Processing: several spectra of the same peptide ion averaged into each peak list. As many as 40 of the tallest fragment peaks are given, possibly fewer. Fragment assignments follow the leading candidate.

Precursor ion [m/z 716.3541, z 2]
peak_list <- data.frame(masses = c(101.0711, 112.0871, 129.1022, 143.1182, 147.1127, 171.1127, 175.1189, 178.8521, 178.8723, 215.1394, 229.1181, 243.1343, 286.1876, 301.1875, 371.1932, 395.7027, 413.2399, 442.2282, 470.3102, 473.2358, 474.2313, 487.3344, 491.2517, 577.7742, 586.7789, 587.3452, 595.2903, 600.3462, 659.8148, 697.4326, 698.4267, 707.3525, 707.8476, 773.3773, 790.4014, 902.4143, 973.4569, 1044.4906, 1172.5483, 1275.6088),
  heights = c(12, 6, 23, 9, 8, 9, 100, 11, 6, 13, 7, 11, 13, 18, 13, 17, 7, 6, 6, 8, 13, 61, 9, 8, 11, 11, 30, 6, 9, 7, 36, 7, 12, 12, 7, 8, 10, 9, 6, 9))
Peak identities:
y1 +R: 175.1189
y3 +C[+57.0215]R: 491.2517
y6 +GLE: 790.4014
y6++: 395.7027
y10++: 595.2903
y11++ +E: 659.8148
b2 +IE: 243.1343
b3 +Q: 371.1932
b4 +A: 442.2282
y3-H2O: 473.2358
y3-NH3: 474.2313
y6-NH3: 773.3773
y7-NH3: 902.4143
y8-NH3: 973.4569
y9-NH3: 1044.4906
y10-NH3: 1172.5483
y10-NH3++: 586.7789
a2: 215.1394
p-H2O++: 707.3525
p-NH3++: 707.8476
int(GL-CO): 143.1182
int(GL): 171.1127
immonium Q: 101.0711
immonium R-NH3: 112.0871
Best candidate: IEQAAEGLEC[+57.0215]RR
Posterior probability: 0.99
Calculated mass: 1430.6936 Da | From protein: Alanine racemase, catabolic (dadX, P29012) | Species: Escherichia coli | Order not shown by the fragments: A5-E6, G7-E9, C10-R11

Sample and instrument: Material from Escherichia coli was analysed. Fragmentation was done with HCD.